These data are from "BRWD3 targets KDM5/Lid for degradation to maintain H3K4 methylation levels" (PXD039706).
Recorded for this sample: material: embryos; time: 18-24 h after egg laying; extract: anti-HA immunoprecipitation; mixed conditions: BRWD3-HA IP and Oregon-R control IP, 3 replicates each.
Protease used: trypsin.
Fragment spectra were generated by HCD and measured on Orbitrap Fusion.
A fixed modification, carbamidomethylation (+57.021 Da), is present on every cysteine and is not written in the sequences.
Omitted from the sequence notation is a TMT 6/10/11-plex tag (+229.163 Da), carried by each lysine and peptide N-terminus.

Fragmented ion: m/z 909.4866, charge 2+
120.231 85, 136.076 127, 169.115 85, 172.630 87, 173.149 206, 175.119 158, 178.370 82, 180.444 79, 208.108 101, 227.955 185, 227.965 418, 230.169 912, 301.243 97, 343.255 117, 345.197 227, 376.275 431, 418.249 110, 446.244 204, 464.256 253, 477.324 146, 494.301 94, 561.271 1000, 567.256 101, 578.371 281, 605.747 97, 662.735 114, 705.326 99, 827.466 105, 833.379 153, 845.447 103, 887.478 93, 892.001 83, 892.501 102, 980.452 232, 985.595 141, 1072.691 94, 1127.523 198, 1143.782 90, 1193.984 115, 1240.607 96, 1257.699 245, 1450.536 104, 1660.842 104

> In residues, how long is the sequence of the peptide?
12 amino acid residues.

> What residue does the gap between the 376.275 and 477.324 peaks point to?
The spacing comes out at 101.049. That corresponds to threonine (T), residue mass 101.048.

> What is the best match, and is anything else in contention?
DTN(+0.98)GSQFFITTK (0.99)

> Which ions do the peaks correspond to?
376.28 is y1 | 477.32 is y2 | 578.37 is y3 | 985.60 is y6 | 1257.70 is y9 | 345.20 is b1 | 446.24 is b2 | 561.27 is b3 | 705.33 is b5 | 833.38 is b6 | 980.45 is b7 | 1127.52 is b8 | 1240.61 is b9 | 418.25 is a2 | 230.17 is whole tag

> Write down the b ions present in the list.
b1, b2, b3, b5, b6, b7, b8 and b9.